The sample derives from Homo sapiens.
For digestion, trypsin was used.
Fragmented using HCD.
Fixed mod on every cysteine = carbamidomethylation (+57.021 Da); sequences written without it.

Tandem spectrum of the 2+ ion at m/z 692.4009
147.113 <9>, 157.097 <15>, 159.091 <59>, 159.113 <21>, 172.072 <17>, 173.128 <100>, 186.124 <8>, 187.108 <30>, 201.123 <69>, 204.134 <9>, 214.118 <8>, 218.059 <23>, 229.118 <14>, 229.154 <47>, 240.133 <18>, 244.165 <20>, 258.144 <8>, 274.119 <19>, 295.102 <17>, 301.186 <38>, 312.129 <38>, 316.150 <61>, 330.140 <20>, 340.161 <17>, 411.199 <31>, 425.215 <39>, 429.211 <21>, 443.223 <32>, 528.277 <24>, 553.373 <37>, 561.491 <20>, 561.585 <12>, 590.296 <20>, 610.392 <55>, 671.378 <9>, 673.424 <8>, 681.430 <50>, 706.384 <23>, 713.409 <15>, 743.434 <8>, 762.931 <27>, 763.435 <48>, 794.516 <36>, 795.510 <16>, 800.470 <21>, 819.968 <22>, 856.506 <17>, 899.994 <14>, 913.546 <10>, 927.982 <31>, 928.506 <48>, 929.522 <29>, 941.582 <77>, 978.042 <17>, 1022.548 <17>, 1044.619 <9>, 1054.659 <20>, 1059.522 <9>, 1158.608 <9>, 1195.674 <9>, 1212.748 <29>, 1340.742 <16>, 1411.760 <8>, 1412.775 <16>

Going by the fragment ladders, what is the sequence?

Precursor neutral mass is 1382.787 Da (m/z 692.4009, charge state 2+).

y series read C-terminus first; origin at water plus a proton (19.018):
y1 147.113: +128.095 = K
y 553.373: +406.260 = a stretch of undetermined residues
y 610.392: +57.019 = G
y 681.430: +71.038 = A
y 794.516: +113.086 = L/I
y 941.582: +147.066 = F
y 1054.659: +113.077 = L/I
y 1212.748: +158.089 = a mass that would fit A + S, or G + T
Gap from the last y ion to MH+: 171.05 = a mass that would fit G + N

b fragments, read from the N-terminus, starting with one proton (1.007):
b 172.072: +171.065 = a mass that would fit G + N
b 330.140: +158.068 = a mass that would fit A + S, or G + T
b 443.223: +113.083 = L/I
b 590.296: +147.073 = F
b 928.506: +338.210 = a stretch of undetermined residues

Joining the ladders at b 928.506 and y 553.373: 97.08 = P
Joining the ladders at b 928.506 and y 147.113: 309.18 = a stretch of undetermined residues

Together the steps give [gap 171.065][gap 158.068]LFLAGP[gap 309.18]K, with each open stretch written as its mass. L is written for L/I.

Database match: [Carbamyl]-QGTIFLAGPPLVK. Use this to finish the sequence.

Gap 171.065 -> [Carbamyl]-Q (171.064)
Gap 158.068 -> GT (158.069)
Gap 309.18 -> PLV (309.205)
Total: 1382.792 Da calculated, 1382.787 Da from the precursor.

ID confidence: firm, 99%
Annotated peaks:
m/z 147.11: y(1) +K
m/z 553.37: y(5)
m/z 610.39: y(6) +G
m/z 681.43: y(7) +A
m/z 794.52: y(8) +L
m/z 941.58: y(9) +F
m/z 1054.66: y(10) +I
m/z 1212.75: y(12) +GT
m/z 172.07: b(1) +[Carbamyl]-Q
m/z 330.14: b(3) +GT
m/z 443.22: b(4) +I
m/z 590.30: b(5) +F
m/z 928.51: b(9)
m/z 229.15: y(2)-NH3
m/z 312.13: b(3)-H2O
m/z 425.22: b(4)-H2O